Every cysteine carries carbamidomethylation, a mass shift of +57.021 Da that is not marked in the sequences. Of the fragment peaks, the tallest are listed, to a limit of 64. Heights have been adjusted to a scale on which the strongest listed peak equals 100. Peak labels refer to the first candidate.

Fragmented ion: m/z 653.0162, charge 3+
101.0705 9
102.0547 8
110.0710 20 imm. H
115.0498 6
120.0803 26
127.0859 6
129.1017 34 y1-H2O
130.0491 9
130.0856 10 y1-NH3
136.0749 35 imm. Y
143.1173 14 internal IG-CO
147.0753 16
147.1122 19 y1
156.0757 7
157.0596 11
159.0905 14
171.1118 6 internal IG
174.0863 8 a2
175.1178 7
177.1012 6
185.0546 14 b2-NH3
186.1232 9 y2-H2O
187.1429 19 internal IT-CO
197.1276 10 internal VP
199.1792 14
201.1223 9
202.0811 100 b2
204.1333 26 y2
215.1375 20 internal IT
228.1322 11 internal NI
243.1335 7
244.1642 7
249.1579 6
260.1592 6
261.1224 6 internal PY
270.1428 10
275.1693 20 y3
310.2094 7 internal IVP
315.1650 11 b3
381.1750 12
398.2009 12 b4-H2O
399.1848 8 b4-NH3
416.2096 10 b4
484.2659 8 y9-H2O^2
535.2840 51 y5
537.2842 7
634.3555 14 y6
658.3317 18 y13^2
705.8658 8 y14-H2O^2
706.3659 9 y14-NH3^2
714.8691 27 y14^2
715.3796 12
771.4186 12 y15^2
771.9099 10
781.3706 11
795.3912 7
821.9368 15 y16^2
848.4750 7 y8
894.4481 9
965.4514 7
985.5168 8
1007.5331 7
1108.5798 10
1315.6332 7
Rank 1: SNITLIGDSAHTIVPYAGK
Confidence: high, 99%
Alternatives: none in contention
Monoisotopic mass: 1956.0316 Da | Mass error: -2.5 ppm | Explained intensity: 67% | Backbone bonds with an ion: 11 of 18 | Species: Dictyostelium discoideum | Observed mass: 1956.027 Da | Order not shown by the fragments: S1-N2, G7-H11, T12-I13, P15-Y16

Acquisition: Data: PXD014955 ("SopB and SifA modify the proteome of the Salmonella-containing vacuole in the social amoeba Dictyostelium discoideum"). Species in the dataset: Dictyostelium discoideum and Salmonella enterica subsp. enterica serovar Typhimurium str. 14028S. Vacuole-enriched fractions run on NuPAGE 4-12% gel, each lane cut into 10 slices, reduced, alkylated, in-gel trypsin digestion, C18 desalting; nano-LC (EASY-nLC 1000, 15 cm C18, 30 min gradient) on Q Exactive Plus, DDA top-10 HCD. Recorded for this sample: fraction: gel slice 6. Protein cleavage by trypsin. Which fragmentation method? HCD.